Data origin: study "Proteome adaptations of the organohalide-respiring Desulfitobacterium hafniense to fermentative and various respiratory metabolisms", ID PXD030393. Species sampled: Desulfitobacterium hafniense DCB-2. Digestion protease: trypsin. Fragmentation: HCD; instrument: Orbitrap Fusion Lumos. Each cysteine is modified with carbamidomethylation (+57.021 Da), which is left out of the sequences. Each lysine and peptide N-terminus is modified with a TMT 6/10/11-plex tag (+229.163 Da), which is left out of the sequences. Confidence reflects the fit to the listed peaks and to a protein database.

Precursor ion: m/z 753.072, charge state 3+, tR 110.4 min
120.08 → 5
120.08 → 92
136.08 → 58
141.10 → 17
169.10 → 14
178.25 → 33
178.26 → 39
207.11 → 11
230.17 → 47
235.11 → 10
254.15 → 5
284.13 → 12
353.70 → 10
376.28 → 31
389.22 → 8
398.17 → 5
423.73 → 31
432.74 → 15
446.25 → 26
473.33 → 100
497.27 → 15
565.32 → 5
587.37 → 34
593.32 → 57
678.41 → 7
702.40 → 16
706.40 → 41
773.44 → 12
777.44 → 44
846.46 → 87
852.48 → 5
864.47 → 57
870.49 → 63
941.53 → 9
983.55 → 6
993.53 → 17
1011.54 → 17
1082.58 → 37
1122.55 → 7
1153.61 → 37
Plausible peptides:
  TDFIASFAAYAPADNPK (confident)
Calculated monoisotopic mass: 2256.1832 Da
Explained intensity: 85%
Bond coverage: 15 of 16
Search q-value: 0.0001
Organism: Desulfitobacterium hafniense
Neutral mass: 2256.194 Da
Assigned peaks: {"y2": 473.33, "imm(F)": 120.08, "b6-H2O": 846.46, "y6": 870.49, "imm(Y)": 136.08, "b3": 593.32, "b6": 864.47, "tag ion": 230.17, "b5": 777.44, "b4": 706.40, "b9": 1153.61, "b8": 1082.58, "y3": 587.37, "y1": 376.28, "b2": 446.25, "b7-H2O": 993.53, "b7": 1011.54, "internal AP-CO": 141.10, "y4": 702.40, "internal AP": 169.10, "internal PAD": 284.13, "y5": 773.44, "internal SF-CO": 207.11, "internal SF": 235.11, "y7": 941.53, "a4": 678.41, "a7": 983.55, "internal PADN": 398.17, "y6-H2O": 852.48, "a3": 565.32}